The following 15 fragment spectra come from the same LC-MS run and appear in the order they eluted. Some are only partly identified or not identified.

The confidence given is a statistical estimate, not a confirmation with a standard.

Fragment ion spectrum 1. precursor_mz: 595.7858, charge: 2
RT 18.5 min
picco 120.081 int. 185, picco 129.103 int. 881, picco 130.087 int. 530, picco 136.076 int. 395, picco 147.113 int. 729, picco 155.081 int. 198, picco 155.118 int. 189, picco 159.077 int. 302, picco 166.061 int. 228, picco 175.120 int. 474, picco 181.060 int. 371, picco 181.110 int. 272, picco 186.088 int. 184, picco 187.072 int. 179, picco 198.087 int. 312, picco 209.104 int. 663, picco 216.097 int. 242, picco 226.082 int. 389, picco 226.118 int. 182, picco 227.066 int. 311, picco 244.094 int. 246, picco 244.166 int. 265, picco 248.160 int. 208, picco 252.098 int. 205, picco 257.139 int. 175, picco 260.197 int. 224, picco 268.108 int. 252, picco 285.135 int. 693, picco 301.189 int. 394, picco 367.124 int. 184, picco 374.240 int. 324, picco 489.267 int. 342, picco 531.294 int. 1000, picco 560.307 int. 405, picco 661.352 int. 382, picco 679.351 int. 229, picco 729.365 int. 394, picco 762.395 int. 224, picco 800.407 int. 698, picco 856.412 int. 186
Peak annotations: y1 +K 147.113; y2 +L 260.197; y3 +N 374.240; y4 +D 489.267; y5 +A 560.307; y6 +T 661.352; y7 +T 762.395; b2 +QN[Deamidated] 244.094; y1-18 129.103; y1-17 130.087; b2-18 226.082; b2-17 227.066; a2 216.097
Possible sequences:
* QN[Deamidated]ANTTADNLK - 0.95
Cleavages seen: 8 of 10
Taxon: Proteus mirabilis

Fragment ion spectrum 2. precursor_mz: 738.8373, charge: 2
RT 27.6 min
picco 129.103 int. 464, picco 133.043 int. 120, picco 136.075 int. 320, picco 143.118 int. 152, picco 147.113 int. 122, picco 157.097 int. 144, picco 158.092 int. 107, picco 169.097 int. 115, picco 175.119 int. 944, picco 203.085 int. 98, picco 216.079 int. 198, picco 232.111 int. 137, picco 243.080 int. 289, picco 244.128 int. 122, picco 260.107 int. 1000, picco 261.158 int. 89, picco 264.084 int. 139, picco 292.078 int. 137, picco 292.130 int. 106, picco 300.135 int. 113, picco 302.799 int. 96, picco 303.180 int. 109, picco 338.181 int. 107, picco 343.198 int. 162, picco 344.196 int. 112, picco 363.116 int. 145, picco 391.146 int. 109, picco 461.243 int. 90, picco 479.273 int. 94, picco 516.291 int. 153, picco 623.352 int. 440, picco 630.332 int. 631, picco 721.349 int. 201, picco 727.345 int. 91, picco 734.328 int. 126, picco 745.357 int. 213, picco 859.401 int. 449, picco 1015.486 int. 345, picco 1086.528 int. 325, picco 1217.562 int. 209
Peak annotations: y1 +R 175.119; y2 +Q 303.180; y4 +NV 516.291; y5 +N 630.332; y6 +N[Deamidated] 745.357; y7 +N 859.401; y9 +GV 1015.486; y10 +A 1086.528; y11 +M 1217.562; b2 +VC[Carbamidomethyl] 260.107; b3 +M 391.146; y1-17 158.092; a2 232.111; GV-28 internal 129.103; GV internal 157.097; MA internal 203.085; C[Carbamidomethyl]M-28 internal 264.084; C[Carbamidomethyl]M internal 292.078; C[Carbamidomethyl]MA internal 363.116; imm C(cam) 133.043
Possible sequences:
* VC[Carbamidomethyl]MAGVNN[Deamidated]NNVQR - 0.90
Cleavages seen: 9 of 12
Taxon: Proteus mirabilis

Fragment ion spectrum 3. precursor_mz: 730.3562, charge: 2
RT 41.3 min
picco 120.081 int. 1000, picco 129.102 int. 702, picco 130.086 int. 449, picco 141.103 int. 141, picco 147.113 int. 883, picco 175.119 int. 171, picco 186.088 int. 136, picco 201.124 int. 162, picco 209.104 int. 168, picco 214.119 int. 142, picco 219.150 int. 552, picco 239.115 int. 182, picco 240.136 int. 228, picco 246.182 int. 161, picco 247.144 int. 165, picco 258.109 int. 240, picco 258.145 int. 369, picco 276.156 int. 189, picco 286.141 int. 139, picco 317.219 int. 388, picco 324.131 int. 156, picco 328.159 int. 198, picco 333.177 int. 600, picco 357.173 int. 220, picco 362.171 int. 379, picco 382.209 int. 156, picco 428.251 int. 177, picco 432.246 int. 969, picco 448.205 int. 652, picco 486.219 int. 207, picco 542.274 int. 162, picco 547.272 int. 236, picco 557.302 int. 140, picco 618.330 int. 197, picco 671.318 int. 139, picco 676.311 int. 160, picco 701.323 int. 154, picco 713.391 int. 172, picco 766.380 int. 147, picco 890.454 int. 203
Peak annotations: y1 +K 147.113; y2 +E 276.156; y3 +G 333.177; y4 +N[Deamidated] 448.205; y5 +V 547.272; y6 +E 676.311; y8 +TI 890.454; b2 +FV 247.144; b3 +D 362.171; b6 +AHT 671.318; y1-18 129.102; y1-17 130.086; y2-18 258.145; b7-18 766.380; a2 219.150; AH internal 209.104; HT internal 239.115; VDA internal 286.141; DAH internal 324.131; imm F 120.081
Possible sequences:
* FVDAHTIEVN[Deamidated]GEK - 0.99
Cleavages seen: 10 of 12
Taxon: Proteus mirabilis

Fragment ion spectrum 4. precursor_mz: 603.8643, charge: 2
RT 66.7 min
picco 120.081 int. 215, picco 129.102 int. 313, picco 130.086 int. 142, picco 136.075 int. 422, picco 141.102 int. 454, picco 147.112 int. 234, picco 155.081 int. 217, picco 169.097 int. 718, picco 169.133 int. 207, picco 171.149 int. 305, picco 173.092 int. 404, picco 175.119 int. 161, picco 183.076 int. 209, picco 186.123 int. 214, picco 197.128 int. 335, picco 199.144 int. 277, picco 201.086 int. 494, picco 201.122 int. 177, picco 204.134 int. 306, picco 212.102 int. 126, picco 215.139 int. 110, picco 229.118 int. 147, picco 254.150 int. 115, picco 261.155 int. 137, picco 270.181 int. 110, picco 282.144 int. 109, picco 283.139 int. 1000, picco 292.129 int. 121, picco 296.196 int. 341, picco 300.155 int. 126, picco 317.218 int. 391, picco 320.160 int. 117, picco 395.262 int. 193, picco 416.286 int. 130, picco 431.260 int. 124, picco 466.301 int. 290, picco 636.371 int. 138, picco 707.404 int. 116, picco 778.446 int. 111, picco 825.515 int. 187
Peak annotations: y1 +K 147.112; y2 +N 261.155; y4 +AV 431.260; y8 825.515; b2 +[Delta:H(2)C(2)]-AA 169.097; b3 +N 283.139; y1-18 129.102; y1-17 130.086; a2 141.102; VVA internal 270.181; VPV internal 296.196; VPVV internal 395.262; PVVVA internal 466.301
Possible sequences:
* [Delta:H(2)C(2)]-AANVPVVVAVNK - 0.80

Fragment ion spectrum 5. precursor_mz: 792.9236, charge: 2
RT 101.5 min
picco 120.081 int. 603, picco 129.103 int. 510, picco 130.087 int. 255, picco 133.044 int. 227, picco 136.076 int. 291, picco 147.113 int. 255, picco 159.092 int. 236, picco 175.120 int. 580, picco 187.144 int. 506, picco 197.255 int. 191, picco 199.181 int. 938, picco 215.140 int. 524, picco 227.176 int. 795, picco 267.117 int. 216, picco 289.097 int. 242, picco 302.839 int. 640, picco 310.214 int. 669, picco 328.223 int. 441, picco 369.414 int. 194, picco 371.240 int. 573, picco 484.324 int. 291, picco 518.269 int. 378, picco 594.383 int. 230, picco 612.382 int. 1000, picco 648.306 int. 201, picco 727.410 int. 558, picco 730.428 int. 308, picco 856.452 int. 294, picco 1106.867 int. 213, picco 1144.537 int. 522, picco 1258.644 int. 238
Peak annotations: y1 +R 175.120; y3 +PV 371.240; y4 +L 484.324; y5 +Q 612.382; y6 +N[Deamidated] 727.410; y7 +E 856.452; y9 +C[Carbamidomethyl]Q 1144.537; b2 +LL 227.176; b3 +T 328.223; b3-18 310.214; a2 199.181; LT-28 internal 187.144; LT internal 215.140; C[Carbamidomethyl]Q internal 289.097; imm C(cam) 133.044
Possible sequences:
* LLTLC[Carbamidomethyl]QEN[Deamidated]QLPVR - 0.99
Cleavages seen: 9 of 12
Taxon: Proteus mirabilis

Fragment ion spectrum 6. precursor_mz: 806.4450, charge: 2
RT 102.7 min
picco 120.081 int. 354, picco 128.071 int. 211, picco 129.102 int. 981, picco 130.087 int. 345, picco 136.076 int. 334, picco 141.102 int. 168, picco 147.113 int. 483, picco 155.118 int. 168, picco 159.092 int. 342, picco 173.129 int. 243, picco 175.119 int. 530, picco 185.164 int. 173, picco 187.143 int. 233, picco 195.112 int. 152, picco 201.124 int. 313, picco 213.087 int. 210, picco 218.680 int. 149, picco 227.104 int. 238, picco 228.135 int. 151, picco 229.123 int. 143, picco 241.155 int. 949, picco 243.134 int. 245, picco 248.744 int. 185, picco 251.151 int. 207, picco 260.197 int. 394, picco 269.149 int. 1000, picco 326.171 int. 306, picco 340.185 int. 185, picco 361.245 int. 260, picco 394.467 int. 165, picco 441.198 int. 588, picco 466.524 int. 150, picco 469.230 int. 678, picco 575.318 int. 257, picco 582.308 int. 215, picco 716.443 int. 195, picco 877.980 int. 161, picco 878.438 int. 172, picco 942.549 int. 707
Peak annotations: y1 +K 147.113; y2 +L 260.197; y3 +T 361.245; y8 942.549; b2 +[Delta:H(2)C(2)]-IE 269.149; b3 +G 326.171; b4 +D 441.198; y1-18 129.102; y1-17 130.087; a2 241.155; PE internal 227.104; EL internal 243.134; PEL internal 340.185; PELE internal 469.230
Possible sequences:
* [Delta:H(2)C(2)]-IEGDTKPELEITLK - 0.90
Cleavages seen: 7 of 13
Taxon: Proteus mirabilis

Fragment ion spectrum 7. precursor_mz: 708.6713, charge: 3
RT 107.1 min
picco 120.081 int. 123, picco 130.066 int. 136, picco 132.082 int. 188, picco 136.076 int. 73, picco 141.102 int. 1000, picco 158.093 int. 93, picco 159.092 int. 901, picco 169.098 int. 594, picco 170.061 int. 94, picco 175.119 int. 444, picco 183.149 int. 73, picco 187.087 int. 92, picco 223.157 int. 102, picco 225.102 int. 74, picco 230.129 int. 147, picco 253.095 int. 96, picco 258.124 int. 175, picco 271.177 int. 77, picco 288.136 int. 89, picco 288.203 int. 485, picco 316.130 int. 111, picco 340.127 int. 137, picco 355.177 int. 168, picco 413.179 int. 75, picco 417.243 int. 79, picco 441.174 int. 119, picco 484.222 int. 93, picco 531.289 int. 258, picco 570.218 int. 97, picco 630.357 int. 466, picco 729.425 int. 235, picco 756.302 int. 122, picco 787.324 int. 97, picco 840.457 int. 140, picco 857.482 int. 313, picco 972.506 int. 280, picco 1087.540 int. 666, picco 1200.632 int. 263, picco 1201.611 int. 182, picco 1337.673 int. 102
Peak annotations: y1 +R 175.119; y2 +L 288.203; y3 +E 417.243; y4 +N 531.289; y5 +V 630.357; y6 +V 729.425; y7 +Q 857.482; y8 +D 972.506; y9 +D 1087.540; y10 +I 1200.632; y11 +H 1337.673; b2 +PA 169.098; b3 +W 355.177; b4 +E 484.222; b7 +TSD 787.324; y1-17 158.093; y2-17 271.177; y7-17 840.457; a2 141.102; AW-28 internal 230.129; DH internal 253.095; AW internal 258.124; WE-28 internal 288.136; WE internal 316.130; SDH internal 340.127; TSDH internal 441.174; imm W 159.092
Possible sequences:
* PAWETSDHIDDQVVNELR - 0.99
Cleavages seen: 14 of 17
Taxon: Proteus mirabilis

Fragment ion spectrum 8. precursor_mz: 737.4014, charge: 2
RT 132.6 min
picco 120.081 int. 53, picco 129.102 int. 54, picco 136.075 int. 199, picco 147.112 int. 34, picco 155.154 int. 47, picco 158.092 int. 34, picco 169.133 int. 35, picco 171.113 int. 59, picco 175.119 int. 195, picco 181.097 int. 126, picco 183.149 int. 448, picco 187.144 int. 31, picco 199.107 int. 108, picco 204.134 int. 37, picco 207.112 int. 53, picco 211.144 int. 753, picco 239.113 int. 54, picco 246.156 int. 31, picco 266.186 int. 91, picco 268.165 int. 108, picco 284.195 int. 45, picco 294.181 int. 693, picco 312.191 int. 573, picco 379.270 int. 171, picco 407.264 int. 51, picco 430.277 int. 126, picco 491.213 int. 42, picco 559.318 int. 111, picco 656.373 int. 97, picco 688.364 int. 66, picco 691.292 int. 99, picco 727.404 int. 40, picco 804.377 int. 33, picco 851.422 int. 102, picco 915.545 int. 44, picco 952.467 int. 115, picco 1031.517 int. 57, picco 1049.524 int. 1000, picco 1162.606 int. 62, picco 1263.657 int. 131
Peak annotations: y1 +R 175.119; y2 +A 246.156; y4 +AI 430.277; y5 +E 559.318; y6 +E 688.364; y7 +Y 851.422; y8 +T 952.467; y9 +P 1049.524; y10 +L 1162.606; y11 +T 1263.657; b2 +[Delta:H(2)C(2)]-LA 211.144; b3 +T 312.191; y1-17 158.092; y9-18 1031.517; b3-18 294.181; b4-18 407.264; a2 183.149; a3 284.195; PT-28 internal 171.113; PT-18 internal 181.097; PT internal 199.107; PTYE internal 491.213; PTYEEA internal 691.292; imm Y 136.075
Possible sequences:
* [Delta:H(2)C(2)]-LATLPTYEEAIAR - 0.85
Cleavages seen: 10 of 12
Taxon: Proteus mirabilis

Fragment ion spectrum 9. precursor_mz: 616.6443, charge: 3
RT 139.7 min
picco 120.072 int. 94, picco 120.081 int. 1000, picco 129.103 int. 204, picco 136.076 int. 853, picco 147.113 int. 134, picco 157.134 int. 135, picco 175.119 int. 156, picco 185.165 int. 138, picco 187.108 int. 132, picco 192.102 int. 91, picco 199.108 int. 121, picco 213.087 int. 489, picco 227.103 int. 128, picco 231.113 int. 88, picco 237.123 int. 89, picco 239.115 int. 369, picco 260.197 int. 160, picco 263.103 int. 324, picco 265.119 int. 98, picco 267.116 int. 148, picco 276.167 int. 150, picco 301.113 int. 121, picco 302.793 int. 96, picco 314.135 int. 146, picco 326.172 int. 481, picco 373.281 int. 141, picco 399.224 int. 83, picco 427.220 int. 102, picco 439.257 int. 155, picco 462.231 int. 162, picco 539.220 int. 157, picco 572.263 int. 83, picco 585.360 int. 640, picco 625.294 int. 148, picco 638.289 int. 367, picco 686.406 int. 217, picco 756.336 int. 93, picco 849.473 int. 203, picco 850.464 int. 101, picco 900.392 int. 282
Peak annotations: y1 +K 147.113; y2 +L 260.197; y3 +I 373.281; y5 +PD 585.360; y6 +T 686.406; y7 +Y 849.473; b2 +TH 239.115; b5 +N[Deamidated]QG 539.220; b6 +V 638.289; b8 +FD 900.392; y1-18 129.103; TP internal 199.108; PD internal 213.087; YT-28 internal 237.123; FD internal 263.103; YT internal 265.119; N[Deamidated]QG internal 301.113; TPD internal 314.135; PDI internal 326.172; TPDI internal 427.220; PDIL internal 439.257; imm F 120.081; imm Y 136.076
Possible sequences:
* THN[Deamidated]QGVFDVYTPDILK - 0.90
* THNQ[Deamidated]GVFDVYTPDILK - 0.05
Localization is not certain.
Cleavages seen: 10 of 15
Taxon: Proteus mirabilis

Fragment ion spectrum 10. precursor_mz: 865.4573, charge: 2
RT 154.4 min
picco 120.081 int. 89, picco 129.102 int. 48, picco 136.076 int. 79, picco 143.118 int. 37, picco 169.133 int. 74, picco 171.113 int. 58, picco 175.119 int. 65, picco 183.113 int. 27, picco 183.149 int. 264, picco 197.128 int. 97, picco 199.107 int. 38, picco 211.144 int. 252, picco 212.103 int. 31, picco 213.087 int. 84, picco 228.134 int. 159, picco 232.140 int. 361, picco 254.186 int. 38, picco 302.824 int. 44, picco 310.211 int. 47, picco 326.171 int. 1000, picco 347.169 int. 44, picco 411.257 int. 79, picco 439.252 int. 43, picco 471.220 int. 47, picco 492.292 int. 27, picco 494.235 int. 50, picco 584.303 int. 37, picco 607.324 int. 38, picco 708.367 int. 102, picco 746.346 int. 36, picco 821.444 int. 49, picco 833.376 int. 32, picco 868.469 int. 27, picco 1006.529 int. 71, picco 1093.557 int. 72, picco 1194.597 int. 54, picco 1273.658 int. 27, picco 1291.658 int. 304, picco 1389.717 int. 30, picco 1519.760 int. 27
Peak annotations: y1 +R 175.119; y2 +G 232.140; y3 +D 347.169; y4 +F 494.235; y5 +L 607.324; y6 +T 708.367; y7 +I 821.444; y9 +GQ 1006.529; y10 +S 1093.557; y11 +T 1194.597; y12 +P 1291.658; y14 +DL 1519.760; b2 +[Delta:H(2)C(2)]-LA 211.144; b3 +D 326.171; b4 +L 439.252; y12-18 1273.658; a2 183.149; a4 411.257; PT-28 internal 171.113; PT internal 199.107; PTSGQ internal 471.220; PTSGQI internal 584.303; imm F 120.081
Possible sequences:
* [Delta:H(2)C(2)]-LADLPTSGQITLFDGR - 0.85
Cleavages seen: 13 of 15
Taxon: Proteus mirabilis

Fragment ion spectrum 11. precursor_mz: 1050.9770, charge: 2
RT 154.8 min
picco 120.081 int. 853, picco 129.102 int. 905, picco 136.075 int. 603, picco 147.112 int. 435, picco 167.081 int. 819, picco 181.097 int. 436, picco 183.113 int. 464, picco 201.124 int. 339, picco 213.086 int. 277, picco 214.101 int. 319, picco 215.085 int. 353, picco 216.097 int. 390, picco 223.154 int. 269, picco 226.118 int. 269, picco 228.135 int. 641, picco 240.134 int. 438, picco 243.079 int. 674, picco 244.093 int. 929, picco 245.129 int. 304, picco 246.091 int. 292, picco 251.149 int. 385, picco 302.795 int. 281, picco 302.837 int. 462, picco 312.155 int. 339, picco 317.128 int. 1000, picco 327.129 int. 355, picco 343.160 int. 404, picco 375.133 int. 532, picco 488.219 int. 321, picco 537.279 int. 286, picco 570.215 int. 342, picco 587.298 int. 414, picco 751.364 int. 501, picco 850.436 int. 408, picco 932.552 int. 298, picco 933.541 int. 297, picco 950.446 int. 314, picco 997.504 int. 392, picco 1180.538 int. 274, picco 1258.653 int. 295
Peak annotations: b2 +VT 201.124; b5 +EKE 587.298; b8 +TN[Deamidated]F 950.446; b10 +TE 1180.538; y3-18 317.128; b2-18 183.113; b3-18 312.155; imm F 120.081
Possible sequences:
* VTEKETN[Deamidated]FTELMNEVQMG - 0.55

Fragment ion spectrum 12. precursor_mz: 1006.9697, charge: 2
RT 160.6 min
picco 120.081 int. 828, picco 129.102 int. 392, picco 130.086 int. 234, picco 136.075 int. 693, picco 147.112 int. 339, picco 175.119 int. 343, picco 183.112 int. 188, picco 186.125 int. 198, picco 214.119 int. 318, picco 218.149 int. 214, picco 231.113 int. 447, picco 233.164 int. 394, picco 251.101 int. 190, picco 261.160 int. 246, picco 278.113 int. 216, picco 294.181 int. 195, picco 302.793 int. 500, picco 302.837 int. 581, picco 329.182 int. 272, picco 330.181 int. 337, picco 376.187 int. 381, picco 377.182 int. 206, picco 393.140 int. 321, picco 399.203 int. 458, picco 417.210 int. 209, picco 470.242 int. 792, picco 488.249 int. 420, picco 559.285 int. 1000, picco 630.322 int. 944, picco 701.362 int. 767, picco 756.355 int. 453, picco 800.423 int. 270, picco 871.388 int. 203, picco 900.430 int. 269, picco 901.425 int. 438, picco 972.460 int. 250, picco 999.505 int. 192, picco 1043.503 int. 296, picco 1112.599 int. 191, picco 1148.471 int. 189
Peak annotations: y1 +K 147.112; y2 +F 294.181; y6 756.355; y7 +N[Deamidated] 871.388; b2 +LF 261.160; b3 +D 376.187; y1-18 129.102; y1-17 130.086; a2 233.164; YNV internal 377.182; DYN internal 393.140; imm F 120.081; imm Y 136.075
Possible sequences:
* LFDYNVLYNN[Deamidated]GEEFFK - 0.85
Cleavages seen: 6 of 15
Taxon: Proteus mirabilis

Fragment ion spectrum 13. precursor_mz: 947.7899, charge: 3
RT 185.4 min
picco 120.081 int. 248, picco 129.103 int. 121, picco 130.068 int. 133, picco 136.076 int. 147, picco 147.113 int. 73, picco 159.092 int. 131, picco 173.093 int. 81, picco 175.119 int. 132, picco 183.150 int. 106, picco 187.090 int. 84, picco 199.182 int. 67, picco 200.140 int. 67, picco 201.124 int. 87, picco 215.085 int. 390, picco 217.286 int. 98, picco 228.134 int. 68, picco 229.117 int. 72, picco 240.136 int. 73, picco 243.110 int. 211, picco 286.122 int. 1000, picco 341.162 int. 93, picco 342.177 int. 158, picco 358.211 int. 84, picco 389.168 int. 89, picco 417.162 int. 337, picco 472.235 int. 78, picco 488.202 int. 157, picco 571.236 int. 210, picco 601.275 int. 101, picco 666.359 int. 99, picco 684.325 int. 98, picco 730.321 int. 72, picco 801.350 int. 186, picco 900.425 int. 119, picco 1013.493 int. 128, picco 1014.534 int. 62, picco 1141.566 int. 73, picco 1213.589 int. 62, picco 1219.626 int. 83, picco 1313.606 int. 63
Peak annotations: y1 +K 147.113; y4 +MGH 472.235; y5 +E 601.275; y6 +E 730.321; y7 +A 801.350; y8 +V 900.425; y10 +QL 1141.566; b2 +[Delta:H(2)C(2)]-MG 215.085; b3 +A 286.122; b4 +M 417.162; b5 +A 488.202; y1-18 129.103; b6-18 571.236; b7-18 684.325; a1 130.068; a2 187.090; a4 389.168; AT internal 173.093; IN-28 internal 200.140; LD-28 internal 201.124; IN internal 228.134; LD internal 229.117; NQ internal 243.110; NQV internal 342.177
Possible sequences:
* [Delta:H(2)C(2)]-MGAMATINQVLDQETAQLVAEEMGHK - 0.40

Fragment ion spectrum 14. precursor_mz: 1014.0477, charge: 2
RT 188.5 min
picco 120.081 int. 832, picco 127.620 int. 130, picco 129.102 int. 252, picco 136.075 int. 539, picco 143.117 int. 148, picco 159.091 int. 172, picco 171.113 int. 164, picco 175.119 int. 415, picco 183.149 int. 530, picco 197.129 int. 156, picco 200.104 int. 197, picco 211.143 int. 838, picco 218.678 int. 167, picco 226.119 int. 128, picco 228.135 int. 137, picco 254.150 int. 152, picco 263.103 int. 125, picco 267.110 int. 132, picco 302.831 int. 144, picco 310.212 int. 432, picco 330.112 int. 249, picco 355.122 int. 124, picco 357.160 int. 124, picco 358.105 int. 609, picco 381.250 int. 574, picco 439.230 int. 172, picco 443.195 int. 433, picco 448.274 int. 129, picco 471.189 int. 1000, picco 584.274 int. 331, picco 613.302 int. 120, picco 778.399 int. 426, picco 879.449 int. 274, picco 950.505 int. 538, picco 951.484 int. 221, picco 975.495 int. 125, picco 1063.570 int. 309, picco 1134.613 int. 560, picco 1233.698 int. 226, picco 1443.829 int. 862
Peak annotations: y1 +R 175.119; y3 +YT 439.230; y6 +PIE 778.399; y7 +T 879.449; y8 +A 950.505; y9 +I 1063.570; y10 +A 1134.613; y11 +V 1233.698; y13 +PL 1443.829; b3 +C[Pyro-carbamidomethyl]DV 358.105; b4 +I 471.189; b5 +L 584.274; a3 330.112; a4 443.195; VA-28 internal 143.117; VA internal 171.113; LP-28 internal 183.149; LP internal 211.143; PLV internal 310.212; PLVA internal 381.250; imm Y 136.075
Possible sequences:
* C[Pyro-carbamidomethyl]DVILPLVAIATPIEYTR - 0.70

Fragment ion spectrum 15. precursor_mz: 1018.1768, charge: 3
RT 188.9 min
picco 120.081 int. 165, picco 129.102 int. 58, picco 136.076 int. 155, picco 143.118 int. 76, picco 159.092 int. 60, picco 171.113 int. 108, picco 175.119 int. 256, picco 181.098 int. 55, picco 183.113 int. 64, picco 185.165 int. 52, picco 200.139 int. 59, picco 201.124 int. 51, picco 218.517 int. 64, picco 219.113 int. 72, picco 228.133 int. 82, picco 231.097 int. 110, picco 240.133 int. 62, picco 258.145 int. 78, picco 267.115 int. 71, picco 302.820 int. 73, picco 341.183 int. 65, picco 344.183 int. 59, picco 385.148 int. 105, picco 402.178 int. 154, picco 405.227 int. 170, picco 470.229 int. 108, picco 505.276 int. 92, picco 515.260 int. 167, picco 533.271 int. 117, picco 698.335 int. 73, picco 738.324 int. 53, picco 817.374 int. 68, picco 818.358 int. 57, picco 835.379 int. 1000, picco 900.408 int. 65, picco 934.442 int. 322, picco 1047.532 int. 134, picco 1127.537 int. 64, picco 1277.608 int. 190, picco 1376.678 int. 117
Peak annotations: y1 +R 175.119; y3 +MV 405.227; y6 +SMD 738.324; y7 +P 835.379; y8 +V 934.442; y9 +L 1047.532; y12 +VTE 1376.678; b2 +GL 171.113; b3 +S 258.145; b6 +FGA 533.271; y7-18 817.374; y7-17 818.358; b3-18 240.133; b6-18 515.260; a2 143.118; a6 505.276; LS-18 internal 183.113; NL-28 internal 200.139; LS internal 201.124; NL internal 228.133; TE internal 231.097; APTA internal 341.183; TEL internal 344.183; imm F 120.081
Possible sequences:
* GLSFGAPTAAEVEM[Oxidation]ANLVTELVPSMDMVR via the M+1 peak - 0.85
Cleavages seen: 10 of 28
Taxon: Proteus mirabilis

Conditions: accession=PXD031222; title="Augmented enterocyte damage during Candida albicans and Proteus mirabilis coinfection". The study's record names Candida albicans and Proteus mirabilis HI4320. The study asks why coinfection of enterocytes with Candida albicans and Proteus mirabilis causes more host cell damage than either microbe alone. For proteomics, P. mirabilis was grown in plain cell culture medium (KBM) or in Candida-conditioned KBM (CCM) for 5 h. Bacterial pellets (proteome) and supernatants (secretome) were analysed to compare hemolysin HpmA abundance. Proteolytic enzyme: trypsin. Spectrometer: Q Exactive HF.